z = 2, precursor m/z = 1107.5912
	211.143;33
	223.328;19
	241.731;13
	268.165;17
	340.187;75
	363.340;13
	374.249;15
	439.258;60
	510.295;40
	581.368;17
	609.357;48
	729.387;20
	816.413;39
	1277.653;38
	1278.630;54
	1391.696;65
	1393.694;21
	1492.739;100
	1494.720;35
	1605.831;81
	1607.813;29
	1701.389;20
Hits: {"GLPLEVITNGYQISPEEAKR": "90%"}
Mods: none; Theoretical neutral mass: 2213.1692 Da; Share of listed intensity explained: 76%; Cleavages seen: 9 of 19; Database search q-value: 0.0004; Species: Arabidopsis thaliana; Neutral mass: 2213.168 Da; Order taken from the database: G1-P3, L4-E5, G10-I13, P15-E17, A18-R20
Assigned peaks: 1492.74 = y13; 1605.83 = y14; 340.19 = int PLE; 1391.70 = y12; 439.26 = int PLEV; 609.36 = b6; 510.30 = b5; 816.41 = y7; 1277.65 = y11; 211.14 = int LP; 729.39 = y6; 581.37 = a6; 268.17 = b3; 374.25 = y3

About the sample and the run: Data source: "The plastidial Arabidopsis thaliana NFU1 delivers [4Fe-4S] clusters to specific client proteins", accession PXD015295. The biological source of the sample is Arabidopsis thaliana. Sample details: material: seedlings; time: 14 days; extract: anti-GFP co-immunoprecipitate. Proteins were cut into peptides with trypsin. The instrument used was Q Exactive. These are deconvoluted peaks, so an ion of higher charge, the precursor included, can appear at its 1+ m/z.